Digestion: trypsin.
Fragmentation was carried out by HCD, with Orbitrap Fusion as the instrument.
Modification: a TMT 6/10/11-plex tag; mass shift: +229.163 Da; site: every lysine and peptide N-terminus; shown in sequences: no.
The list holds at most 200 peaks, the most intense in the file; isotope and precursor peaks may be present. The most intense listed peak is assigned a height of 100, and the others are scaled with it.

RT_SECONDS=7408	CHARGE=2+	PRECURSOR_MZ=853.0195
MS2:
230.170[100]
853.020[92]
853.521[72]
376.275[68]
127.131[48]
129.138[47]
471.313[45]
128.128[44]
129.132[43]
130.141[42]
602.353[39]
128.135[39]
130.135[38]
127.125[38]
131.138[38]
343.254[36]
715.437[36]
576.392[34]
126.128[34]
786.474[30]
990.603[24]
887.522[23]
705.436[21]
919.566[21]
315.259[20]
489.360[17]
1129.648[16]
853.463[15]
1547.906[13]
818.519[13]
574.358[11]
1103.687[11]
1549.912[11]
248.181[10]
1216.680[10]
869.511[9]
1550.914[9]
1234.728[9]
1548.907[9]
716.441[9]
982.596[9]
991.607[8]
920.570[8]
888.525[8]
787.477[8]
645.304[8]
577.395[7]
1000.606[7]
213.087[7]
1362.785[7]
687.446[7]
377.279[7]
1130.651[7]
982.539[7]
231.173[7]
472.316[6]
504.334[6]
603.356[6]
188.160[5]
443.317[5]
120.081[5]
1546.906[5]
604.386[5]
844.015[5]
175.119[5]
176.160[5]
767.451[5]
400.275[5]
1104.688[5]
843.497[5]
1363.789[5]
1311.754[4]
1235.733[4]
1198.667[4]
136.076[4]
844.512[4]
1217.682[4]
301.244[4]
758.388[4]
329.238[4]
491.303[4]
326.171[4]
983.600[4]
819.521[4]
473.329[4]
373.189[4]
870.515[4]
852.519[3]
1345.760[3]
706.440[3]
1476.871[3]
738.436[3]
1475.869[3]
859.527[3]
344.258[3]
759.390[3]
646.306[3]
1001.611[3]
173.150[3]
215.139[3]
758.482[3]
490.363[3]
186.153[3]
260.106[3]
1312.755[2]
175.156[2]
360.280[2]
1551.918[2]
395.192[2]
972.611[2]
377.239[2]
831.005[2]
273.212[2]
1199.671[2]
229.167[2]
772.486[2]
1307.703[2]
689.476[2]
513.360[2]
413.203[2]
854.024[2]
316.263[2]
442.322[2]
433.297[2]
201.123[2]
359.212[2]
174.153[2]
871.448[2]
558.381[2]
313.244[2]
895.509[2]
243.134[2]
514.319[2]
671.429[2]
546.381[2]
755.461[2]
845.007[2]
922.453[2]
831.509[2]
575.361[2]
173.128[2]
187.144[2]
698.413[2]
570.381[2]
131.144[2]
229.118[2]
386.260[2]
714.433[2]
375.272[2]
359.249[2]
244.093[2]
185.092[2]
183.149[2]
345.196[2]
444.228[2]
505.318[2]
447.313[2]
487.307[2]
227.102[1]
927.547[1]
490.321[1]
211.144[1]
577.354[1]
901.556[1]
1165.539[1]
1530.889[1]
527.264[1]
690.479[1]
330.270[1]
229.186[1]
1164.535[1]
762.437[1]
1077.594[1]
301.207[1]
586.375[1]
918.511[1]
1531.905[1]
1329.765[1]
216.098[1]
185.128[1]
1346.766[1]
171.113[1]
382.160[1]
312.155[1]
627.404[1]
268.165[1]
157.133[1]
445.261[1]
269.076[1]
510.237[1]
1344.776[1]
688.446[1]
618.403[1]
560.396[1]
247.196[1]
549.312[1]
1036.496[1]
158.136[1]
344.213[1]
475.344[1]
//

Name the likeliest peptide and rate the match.
1. LQMLATIESIK: confident, 99%

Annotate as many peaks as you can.
376.275 is y1, 489.360 is y2, 576.392 is y3, 705.436 is y4, 818.519 is y5, 919.566 is y6, 990.603 is y7, 1103.687 is y8, 1234.728 is y9, 1362.785 is y10, 343.254 is b1, 471.313 is b2, 602.353 is b3, 715.437 is b4, 786.474 is b5, 887.522 is b6, 1000.606 is b7, 1129.648 is b8, 1216.680 is b9, 1329.765 is b10, 359.249 is y1-17, 558.381 is y3-18, 901.556 is y6-18, 1344.776 is y10-18, 1345.760 is y10-17, 698.413 is b4-17, 869.511 is b6-18, 982.596 is b7-18, 1198.667 is b9-18, 1311.754 is b10-18, 315.259 is a1, 443.317 is a2, 574.358 is a3, 687.446 is a4, 758.482 is a5, 859.527 is a6, 972.611 is a7, 844.015 is parent-18^2+, 853.020 is parent^2+, 157.133 is internal LA-28, 173.128 is internal SI-28, 185.128 is internal LA, 187.144 is internal TI-28, 201.123 is internal SI, 215.139 is internal TI, 243.134 is internal IE, 260.106 is internal QM, 373.189 is internal QML, 444.228 is internal QMLA, 230.170 is whole tag, 126.128 is tag reporter, 127.125 is tag reporter, 127.131 is tag reporter, 128.128 is tag reporter, 128.135 is tag reporter, 129.132 is tag reporter, 129.138 is tag reporter, 130.135 is tag reporter, 130.141 is tag reporter, 131.138 is tag reporter, 131.144 is tag reporter, 231.173 is whole tag M+1, 316.263 is a1 M+1, 344.258 is b1 M+1, 377.279 is y1 M+1, 472.316 is b2 M+1, 490.363 is y2 M+1, 575.361 is a3 M+1, 577.395 is y3 M+1, 603.356 is b3 M+1, 688.446 is a4 M+1, 706.440 is y4 M+1, 716.441 is b4 M+1, 787.477 is b5 M+1, 819.521 is y5 M+1, 844.512 is parent-18^2+ M+1, 845.007 is parent-18^2+ M+2, 853.521 is parent^2+ M+1, 854.024 is parent^2+ M+2, 870.515 is b6-18 M+1, 888.525 is b6 M+1, 920.570 is y6 M+1, 983.600 is b7-18 M+1, 991.607 is y7 M+1, 1001.611 is b7 M+1, 1104.688 is y8 M+1, 1130.651 is b8 M+1, 1199.671 is b9-18 M+1, 1217.682 is b9 M+1, 1235.733 is y9 M+1, 1312.755 is b10-18 M+1, 1346.766 is y10-17 M+1, 1363.789 is y10 M+1

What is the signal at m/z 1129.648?
m/z 1129.648 is due to b8, that is, the first 8 residues (LQMLATIE), charge 1+.

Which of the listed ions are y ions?
y1, y2, y3, y4, y5, y6, y7, y8, y9 and y10.